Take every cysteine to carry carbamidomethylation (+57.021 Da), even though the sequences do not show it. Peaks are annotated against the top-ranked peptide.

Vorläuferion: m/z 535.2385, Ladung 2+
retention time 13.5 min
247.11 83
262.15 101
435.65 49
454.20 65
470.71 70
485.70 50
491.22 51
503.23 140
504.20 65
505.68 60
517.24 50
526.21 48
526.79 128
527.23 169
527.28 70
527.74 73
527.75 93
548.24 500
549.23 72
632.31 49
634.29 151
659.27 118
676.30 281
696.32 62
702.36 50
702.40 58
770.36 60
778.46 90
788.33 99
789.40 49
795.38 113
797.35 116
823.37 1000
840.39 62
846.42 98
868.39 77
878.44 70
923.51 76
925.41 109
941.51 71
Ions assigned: 262.15 [y2+], 491.22 [y4+], 548.24 [y5+], 676.30 [y6+], 823.37 [y7+], 485.70 [y8++], 247.11 [b2+], 659.27 [y6-NH3+]
Assignment: VM(ox)FQGNDSR
ID confidence: confident, 99%
Other candidates: none
Modified residues: oxidation on M2; Calculated mass: 1068.4658 Da; Intensity explained: 46%; Bonds covered: 6 of 8; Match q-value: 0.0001; Observed mass: 1068.462 Da; Residues whose order the peaks leave open: N6-D7, S8-R9

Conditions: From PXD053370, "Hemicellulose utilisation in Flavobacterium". Species of origin: Flavobacterium sp. F52. Sample details: strain: DSM2064 (UW101); material: whole cells; medium: minimal A medium with glucose. Digestion of the proteins employed trypsin. Recorded on Orbitrap Fusion.